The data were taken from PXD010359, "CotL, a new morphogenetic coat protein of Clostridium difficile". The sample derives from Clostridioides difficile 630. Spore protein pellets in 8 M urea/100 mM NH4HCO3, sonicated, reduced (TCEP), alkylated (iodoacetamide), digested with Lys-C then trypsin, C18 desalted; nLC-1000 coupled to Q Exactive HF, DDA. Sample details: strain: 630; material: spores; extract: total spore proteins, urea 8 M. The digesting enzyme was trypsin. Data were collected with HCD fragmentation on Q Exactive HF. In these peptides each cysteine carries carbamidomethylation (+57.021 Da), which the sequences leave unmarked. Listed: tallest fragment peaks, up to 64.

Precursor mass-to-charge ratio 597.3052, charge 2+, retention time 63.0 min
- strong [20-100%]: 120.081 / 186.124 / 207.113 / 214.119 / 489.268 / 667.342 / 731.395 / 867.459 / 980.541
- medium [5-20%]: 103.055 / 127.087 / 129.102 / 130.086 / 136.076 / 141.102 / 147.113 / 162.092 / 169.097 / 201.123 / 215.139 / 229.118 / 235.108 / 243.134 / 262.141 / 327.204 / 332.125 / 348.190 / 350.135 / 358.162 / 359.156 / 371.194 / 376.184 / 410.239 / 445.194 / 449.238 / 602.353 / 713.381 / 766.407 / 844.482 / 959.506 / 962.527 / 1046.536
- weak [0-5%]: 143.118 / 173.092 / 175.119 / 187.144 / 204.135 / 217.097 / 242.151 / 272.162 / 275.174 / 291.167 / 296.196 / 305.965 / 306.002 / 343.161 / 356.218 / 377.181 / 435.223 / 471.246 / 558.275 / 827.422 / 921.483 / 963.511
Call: FSDIEILNDK
P(correct): 99%
Mods: none | Chemical formula: C53H84N12O19 | Theoretical neutral mass: 1192.5976 Da | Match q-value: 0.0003 | Organism: Clostridioides difficile | Precursor neutral mass: 1192.596 Da
Peak identities: immonium F (120.081), y1-H2O (129.102), y1-NH3 (130.086), y1 (147.113), int(DI-CO) (201.123), a2 (207.113), int(IE-CO) (215.139), b2-H2O (217.097), int(DI) (229.118), b2 (235.108), int(IE) (243.134), y2 (262.141), b3-H2O (332.125), int(LND) (343.161), b3 (350.135), int(IEI) (356.218), int(DIE) (358.162), y3-NH3 (359.156), y3 (376.184), int(SDIE) (445.194), int(DIEI) (471.246), y4 (489.268), y5 (602.353), y6-H2O (713.381), y6 (731.395), y7 (844.482), y8 (959.506), y9 (1046.536)
Looks chimeric with: NVLTVAFTGSGK, 2+, precursor 597.33. Ions: y2 (204.135), b2 (214.119), y3 (291.167), b3 (327.204), y4 (348.190), y5 (449.238), y7 (667.342), y8 (766.407), y9 (867.459), y10 (980.541)